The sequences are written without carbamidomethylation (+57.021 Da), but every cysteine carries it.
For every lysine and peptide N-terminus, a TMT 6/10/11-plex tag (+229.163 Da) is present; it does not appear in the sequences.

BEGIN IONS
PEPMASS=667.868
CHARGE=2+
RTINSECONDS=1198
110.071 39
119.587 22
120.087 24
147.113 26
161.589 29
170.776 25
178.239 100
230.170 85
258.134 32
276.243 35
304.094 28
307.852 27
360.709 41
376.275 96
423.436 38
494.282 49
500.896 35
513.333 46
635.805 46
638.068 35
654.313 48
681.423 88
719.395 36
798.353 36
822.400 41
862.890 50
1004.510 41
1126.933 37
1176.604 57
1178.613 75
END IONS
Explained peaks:
- y1, 376.28
- y2, 513.33
- y4, 681.42
- y6, 1004.51
- b2, 494.28
- b3, 654.31
- b5, 822.40
- imm H, 110.07
- cleaved tag, 230.17
Proposed peptide: TYCPAHK
Estimated confidence: 0.99
Formula: C54[13C]8H97N13[15N]2O15S
Calculated mass: 1333.7218 Da
Matched intensity: 39%
Cleavages seen: 5 of 6
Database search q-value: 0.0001
Protein's organism: Felis catus

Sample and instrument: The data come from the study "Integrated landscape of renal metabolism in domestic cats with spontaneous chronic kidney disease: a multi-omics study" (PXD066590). The material is from Felis catus. Sample conditions: material: kidney medulla. The digestion used trypsin. The mass spectrometer used for acquisition was Orbitrap Fusion Lumos.